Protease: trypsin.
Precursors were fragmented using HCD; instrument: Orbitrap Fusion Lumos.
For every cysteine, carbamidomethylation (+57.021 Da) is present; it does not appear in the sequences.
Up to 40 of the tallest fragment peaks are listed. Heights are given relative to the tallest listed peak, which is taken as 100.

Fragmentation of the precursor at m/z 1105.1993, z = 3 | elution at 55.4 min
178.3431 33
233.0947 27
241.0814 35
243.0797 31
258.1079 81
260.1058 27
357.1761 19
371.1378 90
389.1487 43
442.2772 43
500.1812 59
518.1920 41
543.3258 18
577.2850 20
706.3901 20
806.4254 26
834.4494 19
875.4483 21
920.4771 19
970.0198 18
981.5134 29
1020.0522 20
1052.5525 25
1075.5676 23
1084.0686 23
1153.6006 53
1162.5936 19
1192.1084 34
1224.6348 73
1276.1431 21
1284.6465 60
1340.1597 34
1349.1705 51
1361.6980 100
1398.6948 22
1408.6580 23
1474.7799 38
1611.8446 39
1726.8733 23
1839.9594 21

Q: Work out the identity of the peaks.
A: 442.28 y4; 543.33 y5; 706.39 y6; 834.45 y7; 981.51 y8; 1052.55 y9; 1153.60 y10; 1224.63 y11; 1361.70 y12; 1474.78 y13; 1611.84 y14; 806.43 y14++; 1726.87 y15; 1839.96 y16; 920.48 y16++; 970.02 y17++; 1084.07 y19++; 1192.11 y21++; 1284.65 y23++; 1349.17 y24++; 1398.69 y25++; 389.15 b3; 518.19 b4; 1075.57 y19-NH3++; 1276.14 y23-NH3++; 1340.16 y24-H2O++; 243.08 b2-H2O; 371.14 b3-H2O; 500.18 b4-H2O; 233.09 a2; 258.11 int. QE; 260.11 int. MQ; 357.18 int. QEV

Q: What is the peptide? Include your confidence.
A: EMQEVEGQTDEVVLDHLHATAFQYTPLGR (99%)

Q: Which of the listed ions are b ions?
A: b3 and b4.

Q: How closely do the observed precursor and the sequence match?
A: Calc. m/z 1105.1980, error +1.2 ppm.

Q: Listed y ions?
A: y4, y5, y6, y7, y8, y9, y10, y11, y12, y13, y14, y15, y16, y17, y19, y21, y23, y24 and y25.